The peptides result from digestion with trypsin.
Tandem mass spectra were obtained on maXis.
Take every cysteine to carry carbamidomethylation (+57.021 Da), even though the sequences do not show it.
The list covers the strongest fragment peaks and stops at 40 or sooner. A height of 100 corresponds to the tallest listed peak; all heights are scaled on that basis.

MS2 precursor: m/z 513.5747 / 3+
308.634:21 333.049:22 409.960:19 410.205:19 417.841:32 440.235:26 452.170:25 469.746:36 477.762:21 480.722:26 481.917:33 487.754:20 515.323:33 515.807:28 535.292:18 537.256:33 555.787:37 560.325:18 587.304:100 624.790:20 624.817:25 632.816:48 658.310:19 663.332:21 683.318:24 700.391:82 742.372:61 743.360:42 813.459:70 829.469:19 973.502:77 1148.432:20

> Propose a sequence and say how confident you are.
NCPGHCLIFQHR
Chance of being right: 0.99

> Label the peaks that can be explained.
y4	587.30
y5	700.39
y7	973.50
y6	813.46
y10++	632.82
y8++	555.79
y3	440.24
int. CPGH	452.17

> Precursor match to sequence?
Theoretical m/z = 513.5750, thus error = -0.5 ppm.

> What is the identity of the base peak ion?
m/z 587.304 is identified as y4, representing the last 4 residues (FQHR), charge 1+.

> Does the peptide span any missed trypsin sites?
None were missed.

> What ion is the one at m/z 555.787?
Peak m/z 555.787 -> y8++: the last 8 residues (HCLIFQHR), charge 2+.